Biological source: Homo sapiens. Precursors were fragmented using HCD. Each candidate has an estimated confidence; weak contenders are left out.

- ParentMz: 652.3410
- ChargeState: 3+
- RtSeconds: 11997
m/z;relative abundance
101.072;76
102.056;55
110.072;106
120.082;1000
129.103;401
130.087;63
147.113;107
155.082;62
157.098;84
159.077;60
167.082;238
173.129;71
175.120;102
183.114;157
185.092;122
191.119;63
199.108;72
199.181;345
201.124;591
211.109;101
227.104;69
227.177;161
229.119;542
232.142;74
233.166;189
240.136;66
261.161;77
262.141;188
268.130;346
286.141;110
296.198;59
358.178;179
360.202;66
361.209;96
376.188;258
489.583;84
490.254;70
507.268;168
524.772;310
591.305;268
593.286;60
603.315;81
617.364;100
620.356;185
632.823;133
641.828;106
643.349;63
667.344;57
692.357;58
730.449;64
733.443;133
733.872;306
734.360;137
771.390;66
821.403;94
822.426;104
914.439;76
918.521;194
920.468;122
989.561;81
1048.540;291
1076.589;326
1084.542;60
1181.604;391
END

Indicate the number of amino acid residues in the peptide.
It contains 18 residues.

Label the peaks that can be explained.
[(102.056, "a1"), (110.072, "imm(H)"), (120.082, "imm(F)"), (155.082, "int PG"), (157.098, "int PS-CO"), (167.082, "int PS-H2O"), (185.092, "int PS"), (199.108, "int TP"), (201.124, "a2"), (211.109, "b2-H2O"), (229.119, "b2"), (233.166, "int FL-CO"), (261.161, "int FL"), (262.141, "y2"), (268.130, "int PST-H2O"), (286.141, "int PST"), (358.178, "b3-H2O"), (361.209, "y3"), (376.188, "b3"), (490.254, "y4"), (591.305, "y11++"), (593.286, "int PGLGMH"), (632.823, "y12-H2O++"), (641.828, "y12++"), (733.872, "y14++"), (914.439, "y8"), (1084.542, "y10"), (1181.604, "y11")]

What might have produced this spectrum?
#1 EVFLPSTPGLGMHVEVKD, confident
Probable second peptide in the scan: LLSAGQLLFQGR, 2+, precursor 651.88. Ions: y1 175.120, b2 227.177, y2 232.142, y3 360.202, y4 507.268, y5 620.356, y6 733.443, y8 918.521, y9 989.561, y10 1076.589